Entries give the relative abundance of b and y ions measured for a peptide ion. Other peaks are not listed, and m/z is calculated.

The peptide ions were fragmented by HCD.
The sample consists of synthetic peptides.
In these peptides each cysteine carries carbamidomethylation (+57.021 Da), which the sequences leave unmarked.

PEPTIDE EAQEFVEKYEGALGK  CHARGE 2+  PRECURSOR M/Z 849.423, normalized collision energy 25
147.113   250 y(1)+
204.134   749 y(2)+
317.218   420 y(3)+
329.146   200 b(3)+
445.277   519 y(5)+
458.188   340 b(4)+
605.257   350 b(5)+
620.832   190 y(11)++
685.354   200 y(12)++
704.325   230 b(6)+
737.383   569 y(7)+
749.383   529 y(13)++
784.901   330 y(14)++
833.368   180 b(7)+
865.478   500 y(8)+
994.520   999 y(9)+
1093.589   609 y(10)+
1240.657   460 y(11)+
1253.568   220 b(10)+
1369.700   410 y(12)+
1381.627   240 b(12)+
1494.711   180 b(13)+
1551.733   150 b(14)+

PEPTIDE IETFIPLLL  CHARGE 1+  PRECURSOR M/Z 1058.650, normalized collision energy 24
245.186   30 y(2)+
344.182   20 b(3)+
455.323   999 y(4)+
491.250   230 b(4)+
568.407   60 y(5)+
604.334   280 b(5)+
701.387   60 b(6)+
715.475   10 y(6)+
814.471   160 b(7)+
927.555   210 b(8)+

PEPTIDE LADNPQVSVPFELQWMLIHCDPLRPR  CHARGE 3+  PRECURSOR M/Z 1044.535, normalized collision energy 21
185.128   53 b(2)+
414.198   315 b(4)+
638.410   105 y(5)+
639.310   53 b(6)+
738.378   210 b(7)+
825.410   53 b(8)+
924.479   105 b(9)+
1104.564   736 y(17)++
1154.098   210 y(18)++
1197.614   999 y(19)++
1247.148   210 y(20)++
1311.178   105 y(21)++
1359.704   473 y(22)++

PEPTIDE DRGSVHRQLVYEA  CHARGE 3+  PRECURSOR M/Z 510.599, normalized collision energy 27
219.098   40 y(2)+
382.161   60 y(3)+
404.712   20 b(7)++
468.742   20 b(8)++
515.257   10 b(5)+
525.284   180 b(9)++
574.818   999 b(10)++
656.349   879 b(11)++
720.871   549 b(12)++

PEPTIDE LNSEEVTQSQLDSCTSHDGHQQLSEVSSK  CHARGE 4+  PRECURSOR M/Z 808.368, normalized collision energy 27
147.113   176 y(1)+
228.134   735 b(2)+
315.166   206 b(3)+
420.245   118 y(4)+
444.209   294 b(4)+
573.251   118 b(5)+
600.304   176 y(11)++
636.320   147 y(6)+
657.818   118 y(12)++
672.320   118 b(6)+
705.652   176 y(19)+++
726.347   235 y(13)++
748.338   118 y(20)+++
749.404   118 y(7)+
777.349   470 y(21)+++
820.035   147 y(22)+++
820.387   470 y(15)++
853.717   999 y(23)+++
886.740   323 y(24)+++
900.402   294 y(16)++
901.426   118 b(8)+
929.754   323 y(25)+++
943.919   411 y(17)++
972.769   118 y(26)+++
1001.432   823 y(18)++
1057.974   617 y(19)++
1122.003   176 y(20)++
1165.519   793 y(21)++
1229.549   176 y(22)++
1280.072   353 y(23)++

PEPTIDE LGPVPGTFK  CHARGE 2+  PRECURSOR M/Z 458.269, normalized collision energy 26
171.113   90 b(2)+
268.166   40 b(3)+
275.155   40 y(5)++
294.181   10 y(2)+
367.234   20 b(4)+
373.216   509 y(7)++
401.727   80 y(8)++
452.250   20 y(4)+
549.303   999 y(5)+
648.372   60 y(6)+
745.424   150 y(7)+
802.446   240 y(8)+